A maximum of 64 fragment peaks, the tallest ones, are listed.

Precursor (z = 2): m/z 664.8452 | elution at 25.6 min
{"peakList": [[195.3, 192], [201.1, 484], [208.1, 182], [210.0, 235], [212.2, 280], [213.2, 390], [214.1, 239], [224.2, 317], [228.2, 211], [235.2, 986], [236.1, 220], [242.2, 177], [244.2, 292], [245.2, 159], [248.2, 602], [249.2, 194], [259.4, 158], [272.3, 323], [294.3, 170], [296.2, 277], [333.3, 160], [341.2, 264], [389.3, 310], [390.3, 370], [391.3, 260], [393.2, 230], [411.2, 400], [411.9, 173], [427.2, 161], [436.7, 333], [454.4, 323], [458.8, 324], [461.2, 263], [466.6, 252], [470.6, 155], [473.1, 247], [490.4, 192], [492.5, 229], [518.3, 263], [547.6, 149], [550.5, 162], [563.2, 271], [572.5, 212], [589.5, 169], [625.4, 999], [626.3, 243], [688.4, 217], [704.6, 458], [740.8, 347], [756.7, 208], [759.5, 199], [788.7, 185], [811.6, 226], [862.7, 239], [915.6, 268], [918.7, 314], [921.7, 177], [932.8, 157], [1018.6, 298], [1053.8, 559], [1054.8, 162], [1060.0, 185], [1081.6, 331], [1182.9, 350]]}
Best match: KM(ox)ELADTLYTK
Probability: 0.98
Could also be: -
PTMs: oxidation on M2; Error: +4.9 ppm; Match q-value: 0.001
Fragment ions: y3 +YTK 411.2, y5 +TL 625.4, y6 +D 740.8, y7 +A 811.6, y9 +EL 1053.8, b4 518.3, b5 +A 589.5, b6 +D 704.6, b8 +TL 918.7, b9 +Y 1081.6, b10 +T 1182.9, b2-NH3 259.4, b5-NH3 572.5, a4 490.4, y2 or a2 248.2, y5 13C 626.3, y9 13C 1054.8

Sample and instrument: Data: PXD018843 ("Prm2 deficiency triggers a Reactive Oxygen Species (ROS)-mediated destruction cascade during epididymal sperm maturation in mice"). Sampled organism(s): Mus musculus. Proteins were cut into peptides with trypsin. Instrument: LTQ Orbitrap Elite (fragmentation by CID). MS2 resolution: low (0.5 m/z tolerance).